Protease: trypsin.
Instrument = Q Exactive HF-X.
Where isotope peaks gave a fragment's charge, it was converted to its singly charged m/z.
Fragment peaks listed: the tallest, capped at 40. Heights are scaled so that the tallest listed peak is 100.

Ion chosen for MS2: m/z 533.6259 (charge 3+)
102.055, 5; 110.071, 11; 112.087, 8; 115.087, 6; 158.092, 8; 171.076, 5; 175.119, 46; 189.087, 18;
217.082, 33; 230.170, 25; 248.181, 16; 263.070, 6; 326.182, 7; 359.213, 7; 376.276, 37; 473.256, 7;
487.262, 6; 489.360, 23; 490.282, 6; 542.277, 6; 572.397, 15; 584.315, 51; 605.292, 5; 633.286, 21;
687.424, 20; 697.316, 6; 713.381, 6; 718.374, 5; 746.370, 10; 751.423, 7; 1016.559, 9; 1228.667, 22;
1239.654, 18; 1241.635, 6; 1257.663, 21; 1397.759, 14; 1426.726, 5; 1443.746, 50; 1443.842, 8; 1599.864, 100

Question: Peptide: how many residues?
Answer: The peptide is 12 residues long.

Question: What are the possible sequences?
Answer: [+229.1629]-ENC[+57.0215]LLRPGSPAR
ID confidence: 99%

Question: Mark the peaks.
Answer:
| m/z | ion |
|---|---|
| 175.119 | y1 |
| 487.262 | y5 |
| 584.315 | y6 |
| 359.213 | b1 |
| 473.256 | b2 |
| 633.286 | b3 |
| 746.370 | b4 |
| 158.092 | y1-NH3 |
| 326.182 | y3-NH3 |
| 605.292 | a3 |
| 718.374 | a4 |
| 102.055 | Imm-E |
| 112.087 | Imm-R-NH3 |
| 230.170 | intact tag |

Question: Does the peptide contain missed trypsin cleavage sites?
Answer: Missed cleavages: none.